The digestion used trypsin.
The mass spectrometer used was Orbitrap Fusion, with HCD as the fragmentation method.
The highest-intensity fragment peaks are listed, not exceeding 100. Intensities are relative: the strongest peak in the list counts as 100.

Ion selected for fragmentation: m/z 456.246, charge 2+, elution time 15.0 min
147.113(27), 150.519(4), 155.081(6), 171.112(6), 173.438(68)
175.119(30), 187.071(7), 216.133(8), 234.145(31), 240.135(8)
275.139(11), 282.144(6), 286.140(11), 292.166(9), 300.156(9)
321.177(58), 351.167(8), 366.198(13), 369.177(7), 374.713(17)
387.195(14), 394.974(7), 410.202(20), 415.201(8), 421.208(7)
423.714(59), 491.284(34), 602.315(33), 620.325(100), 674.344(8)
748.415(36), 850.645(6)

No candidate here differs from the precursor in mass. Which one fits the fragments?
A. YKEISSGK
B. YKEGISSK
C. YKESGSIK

Which one? B, YKEGISSK.

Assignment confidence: 99%
Ions assigned:
147.113 → y1
234.145 → y2
321.177 → y3
491.284 → y5
620.325 → y6
748.415 → y7
374.713 → y7 2+
292.166 → b2
421.208 → b3
216.133 → y2-H2O
602.315 → y6-H2O
366.198 → y7-NH3 2+
275.139 → b2-NH3
171.112 → internal GI
187.071 → internal EG
282.144 → internal EGI-H2O
300.156 → internal EGI